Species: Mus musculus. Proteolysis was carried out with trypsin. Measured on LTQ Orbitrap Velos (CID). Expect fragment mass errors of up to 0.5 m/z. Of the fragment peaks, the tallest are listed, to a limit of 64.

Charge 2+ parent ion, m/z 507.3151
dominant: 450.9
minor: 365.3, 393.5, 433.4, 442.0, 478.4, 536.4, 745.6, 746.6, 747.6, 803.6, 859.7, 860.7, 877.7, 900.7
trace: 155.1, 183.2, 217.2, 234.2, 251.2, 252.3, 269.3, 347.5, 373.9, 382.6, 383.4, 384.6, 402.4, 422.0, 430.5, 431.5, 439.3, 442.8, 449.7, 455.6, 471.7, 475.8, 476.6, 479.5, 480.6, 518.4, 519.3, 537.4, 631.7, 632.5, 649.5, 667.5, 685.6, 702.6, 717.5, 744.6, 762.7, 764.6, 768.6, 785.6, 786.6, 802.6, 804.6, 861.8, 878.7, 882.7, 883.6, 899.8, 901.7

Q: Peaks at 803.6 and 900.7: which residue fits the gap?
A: With a residue mass of 97.1, proline (P) matches the gap of 97.1.

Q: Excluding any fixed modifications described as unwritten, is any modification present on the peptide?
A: Yes, record a heavy SILAC label on R4 and a heavy SILAC label on K9.

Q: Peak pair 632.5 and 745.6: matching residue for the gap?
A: The gap amounts to 113.1; the matching residue is leucine or isoleucine (L/I) at residue mass 113.1.

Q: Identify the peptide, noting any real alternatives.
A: LPTR[Label:13C(6)15N(4)]PGLNK[Label:13C(6)15N(2)], 0.99

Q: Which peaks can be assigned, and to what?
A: 269.3 y2 | 365.3 y3-NH3 | 402.4 y7²⁺ | 442.0 y8-H2O²⁺ | 450.9 y8²⁺ | 478.4 b4 | 479.5 b4 isotope | 536.4 y5 | 537.4 y5 isotope | 632.5 b6 | 702.6 y6 | 745.6 b7 | 785.6 y7-H2O | 786.6 y7-NH3 | 803.6 y7 | 804.6 y7 isotope | 859.7 b8 | 860.7 b8 isotope | 882.7 y8-H2O | 883.6 y8-NH3 | 900.7 y8 | 901.7 y8 isotope

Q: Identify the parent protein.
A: Histone deacetylase complex subunit SAP30 (Sap30, O88574), residues 167 to 175.

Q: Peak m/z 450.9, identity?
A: m/z 450.9 = y8²⁺; the last 8 residues (PTRPGLNK), charge 2+.